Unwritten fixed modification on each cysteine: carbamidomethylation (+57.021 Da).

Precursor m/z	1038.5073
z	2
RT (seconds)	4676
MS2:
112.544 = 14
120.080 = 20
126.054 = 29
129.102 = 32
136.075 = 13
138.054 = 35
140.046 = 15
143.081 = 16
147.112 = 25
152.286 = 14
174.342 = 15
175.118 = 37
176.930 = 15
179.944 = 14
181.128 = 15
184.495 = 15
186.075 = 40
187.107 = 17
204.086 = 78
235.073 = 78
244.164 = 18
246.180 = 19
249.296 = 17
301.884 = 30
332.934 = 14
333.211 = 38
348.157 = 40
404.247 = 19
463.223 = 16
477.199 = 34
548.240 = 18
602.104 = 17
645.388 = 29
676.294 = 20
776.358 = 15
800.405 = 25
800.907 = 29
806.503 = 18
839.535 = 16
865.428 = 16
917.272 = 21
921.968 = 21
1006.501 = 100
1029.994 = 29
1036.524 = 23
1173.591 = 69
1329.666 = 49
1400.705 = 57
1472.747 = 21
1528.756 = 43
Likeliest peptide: SM[Oxidation]IEAGAAGVHFEDQLASVK
Certainty: confident, 99%
Modified residues: oxidation on M2
Calculated monoisotopic mass: 2074.9994 Da
Bonds covered: 13 of 19
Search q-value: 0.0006
Neutral mass: 2075.000 Da
Assignments:
- 147.112: y1
- 246.180: y2
- 333.211: y3
- 404.247: y4
- 645.388: y6
- 1036.524: y9
- 1173.591: y10
- 1329.666: y12
- 1400.705: y13
- 1528.756: y15
- 800.405: y16^2
- 235.073: b2
- 348.157: b3
- 477.199: b4
- 548.240: b5
- 676.294: b7
- 129.102: y1-18
- 1006.501: precursor-64^2
- 1029.994: precursor-17^2
- 143.081: internal AA
- 187.107: internal SV
- 120.080: immonium F
- 800.907: y16^2 isotope

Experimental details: The protease used was trypsin. Which instrument? Q Exactive HF.